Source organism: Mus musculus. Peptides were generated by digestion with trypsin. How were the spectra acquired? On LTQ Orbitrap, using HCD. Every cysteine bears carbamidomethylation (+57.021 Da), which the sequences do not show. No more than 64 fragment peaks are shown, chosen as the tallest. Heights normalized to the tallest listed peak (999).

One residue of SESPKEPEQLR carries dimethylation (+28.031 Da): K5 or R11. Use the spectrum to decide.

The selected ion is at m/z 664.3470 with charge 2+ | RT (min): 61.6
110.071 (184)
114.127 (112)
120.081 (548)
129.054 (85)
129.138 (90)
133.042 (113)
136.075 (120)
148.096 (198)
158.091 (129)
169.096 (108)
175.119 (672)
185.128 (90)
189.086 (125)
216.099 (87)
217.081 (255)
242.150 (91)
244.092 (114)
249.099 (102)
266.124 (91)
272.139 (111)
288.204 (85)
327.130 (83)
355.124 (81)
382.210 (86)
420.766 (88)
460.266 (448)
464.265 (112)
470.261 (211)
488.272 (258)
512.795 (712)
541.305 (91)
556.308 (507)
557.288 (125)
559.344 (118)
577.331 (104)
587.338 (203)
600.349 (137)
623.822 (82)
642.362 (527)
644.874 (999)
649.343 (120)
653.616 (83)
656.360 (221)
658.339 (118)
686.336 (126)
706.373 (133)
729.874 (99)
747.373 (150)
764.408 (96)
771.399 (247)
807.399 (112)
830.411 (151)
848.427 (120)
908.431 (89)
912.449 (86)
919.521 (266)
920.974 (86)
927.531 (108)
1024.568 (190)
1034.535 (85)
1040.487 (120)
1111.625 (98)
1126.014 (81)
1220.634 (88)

Judged by y1 at 175.119, y5 at 642.362 and y6 at 771.399, the fit is to K5 and not to R11. Modification site K5, peptide SESPK[Dimethyl]EPEQLR.

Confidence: fairly high
Interpreted peaks:
y1-17 158.091
y1 175.119
a2 189.086
b2 217.081
y2 288.204
y7^2 464.265
internal ESPK[Dimethyl] 470.261
y8^2 512.795
y9^2 556.308
b5 557.288
y5 642.362
a6 658.339
b6 686.336
y6 771.399
y7 927.531
y8 1024.568
b9 1040.487
y9 1111.625